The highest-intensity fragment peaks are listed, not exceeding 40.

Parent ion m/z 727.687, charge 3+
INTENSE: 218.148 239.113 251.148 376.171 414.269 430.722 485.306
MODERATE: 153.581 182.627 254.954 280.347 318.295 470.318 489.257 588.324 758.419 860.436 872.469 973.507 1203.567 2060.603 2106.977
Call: THHIVSNASC(+57.02)TTNC(+57.02)LAPVAK 0.99
Backbone bonds with an ion: 11 of 19
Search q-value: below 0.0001
Observed mass: 2180.039 Da
Assignments:
- y4, 414.27
- b8^2+, 430.72
- b2, 239.11
- internal HI, 251.15
- y2, 218.15
- y5, 485.31
- b3, 376.17
- y8, 872.47
- b8, 860.44
- y9, 973.51
- y7, 758.42
- b5, 588.32
- b4, 489.26

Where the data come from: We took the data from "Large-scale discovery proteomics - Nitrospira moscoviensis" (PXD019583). The sample originates from Nitrospira moscoviensis. The sample was digested using trypsin. Data were collected on Q Exactive.